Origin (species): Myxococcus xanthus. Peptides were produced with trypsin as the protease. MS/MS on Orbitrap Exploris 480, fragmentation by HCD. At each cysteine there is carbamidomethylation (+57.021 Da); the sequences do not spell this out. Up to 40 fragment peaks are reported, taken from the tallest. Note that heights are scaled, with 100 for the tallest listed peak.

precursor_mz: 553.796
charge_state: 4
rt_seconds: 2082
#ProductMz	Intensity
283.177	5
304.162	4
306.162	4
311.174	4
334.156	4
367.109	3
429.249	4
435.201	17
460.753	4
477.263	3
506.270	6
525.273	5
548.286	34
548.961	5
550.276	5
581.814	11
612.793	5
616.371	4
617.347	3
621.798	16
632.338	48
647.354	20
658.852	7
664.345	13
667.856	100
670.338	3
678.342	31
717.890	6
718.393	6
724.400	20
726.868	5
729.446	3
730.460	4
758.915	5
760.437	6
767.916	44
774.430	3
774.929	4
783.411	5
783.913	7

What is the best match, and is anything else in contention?
WFKPSDLHSSGIPLVLMER (confidence 99%)

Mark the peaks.
mz,ion
548.286,y4
678.342,b12(2+)
647.354,y5
435.201,y3
621.798,b11(2+)
783.913,y14(2+)
718.393,y13-NH3(2+) M+1
717.890,y13-NH3(2+)
760.437,y6
783.411,b14(2+)
612.793,b11-H2O(2+)
726.868,b13(2+)
306.162,a2
304.162,y2
334.156,b2
429.249,y7(2+)

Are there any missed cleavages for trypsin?
No missed cleavages.